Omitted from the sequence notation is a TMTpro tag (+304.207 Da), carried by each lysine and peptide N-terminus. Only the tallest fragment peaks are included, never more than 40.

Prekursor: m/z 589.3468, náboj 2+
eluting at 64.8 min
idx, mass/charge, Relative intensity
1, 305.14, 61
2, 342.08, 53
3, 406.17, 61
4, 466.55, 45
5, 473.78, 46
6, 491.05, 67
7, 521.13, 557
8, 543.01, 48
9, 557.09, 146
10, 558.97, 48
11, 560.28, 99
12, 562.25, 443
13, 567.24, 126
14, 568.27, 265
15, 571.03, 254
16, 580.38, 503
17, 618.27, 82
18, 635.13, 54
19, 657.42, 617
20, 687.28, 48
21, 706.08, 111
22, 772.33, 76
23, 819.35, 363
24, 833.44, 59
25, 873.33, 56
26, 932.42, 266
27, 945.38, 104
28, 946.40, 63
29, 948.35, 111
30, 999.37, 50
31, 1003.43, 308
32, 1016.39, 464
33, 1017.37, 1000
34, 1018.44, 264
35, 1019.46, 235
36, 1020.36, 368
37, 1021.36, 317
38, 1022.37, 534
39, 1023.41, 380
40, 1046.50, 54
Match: TDNALIAR
ID confidence: 0.99
Other contenders: none
Modified residues: only the fixed ones; Calculated monoisotopic mass: 1176.6787 Da; Precursor error: +0.3 ppm; Matched intensity: 33%; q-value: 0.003; From protein: Large ribosomal subunit protein uL30 (RPL7, P18124); Taxon: Homo sapiens; Termini: one end was not made by the enzyme; Stretches of unproven order: A4-L5
Explained peaks: y3-NH3 (342.08), b1 (406.17), b2 (521.13), p-H2O 2+ (580.38), b3-NH3 (618.27), b3 (635.13), y6 (657.42), y7 (772.33), b5 (819.35), b6 (932.42), b7 (1003.43)

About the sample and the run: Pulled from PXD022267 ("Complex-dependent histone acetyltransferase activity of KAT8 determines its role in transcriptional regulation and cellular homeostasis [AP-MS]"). Sample source (organism): Homo sapiens. Recorded for this sample: strain: THP-1; material: cells, anti-FLAG immunoprecipitate; treatment: anti-FLAG pull-down; mixed bait: parental, FLAG-KANSL2, FLAG-KANSL3, FLAG-KAT8. Digestion: trypsin. Tandem mass spectra were obtained on Orbitrap Fusion Lumos by means of CID fragmentation. MS2 resolution: low (0.5 m/z tolerance).